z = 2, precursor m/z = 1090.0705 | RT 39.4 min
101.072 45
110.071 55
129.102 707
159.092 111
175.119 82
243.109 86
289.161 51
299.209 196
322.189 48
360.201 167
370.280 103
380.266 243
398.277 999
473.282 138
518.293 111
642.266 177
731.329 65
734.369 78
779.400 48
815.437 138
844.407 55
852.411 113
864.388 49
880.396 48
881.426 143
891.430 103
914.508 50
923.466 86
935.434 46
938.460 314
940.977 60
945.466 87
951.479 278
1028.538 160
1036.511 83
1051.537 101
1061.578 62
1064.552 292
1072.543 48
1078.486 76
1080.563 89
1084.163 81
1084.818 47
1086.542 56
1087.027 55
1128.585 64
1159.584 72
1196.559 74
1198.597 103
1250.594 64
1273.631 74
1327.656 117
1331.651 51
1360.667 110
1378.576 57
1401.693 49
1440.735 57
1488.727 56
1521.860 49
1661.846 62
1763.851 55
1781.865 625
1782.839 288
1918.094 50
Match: GLKVPEDIEFIGFTDGNLSK (high)
Monoisotopic mass: 2178.1208 Da
Intensity explained: 52%
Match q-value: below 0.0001
Protein match: Transcriptional regulator, LacI family (Celly_0843, F0RCY8)
Protein positions: 266-285
Peak assignments:
ion	m/z
y5+	518.293
y7+	734.369
y8+	881.426
y9+	938.460
y10+	1051.537
y11+	1198.597
y12+	1327.656
y13+	1440.735
y16+	1781.865
y16++	891.430
y17++	940.977
b3+	299.209
b4+	398.277
b10+	1128.585
b15+	1661.846
y1-H2O+	129.102
y16-H2O+	1763.851
b4-H2O+	380.266
a4+	370.280
int(PEDIEF)	731.329
Probably co-isolated: HNDQFPLVIWQTGSGTQSNMNVNEVIANR, 3+, precursor 1090.53. Ions: y1+ 175.119, y2+ 289.161, y3+ 360.201, y4+ 473.282, b5+ 642.266, y7+ 815.437, y8+ 914.508, b9+ 1064.552, y10+ 1159.584, y11+ 1273.631, y12+ 1360.667, y13+ 1488.727

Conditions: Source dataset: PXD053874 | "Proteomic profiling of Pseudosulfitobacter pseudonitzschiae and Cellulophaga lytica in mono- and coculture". Organisms in this study: Cellulophaga lytica and Pseudosulfitobacter pseudonitzschiae. Experimental condition: material: cells from agar colonies; medium: RMAR agar (1.2% agar). Proteolysis was carried out with trypsin. Instrument = Orbitrap Exploris 480; fragmentation = HCD.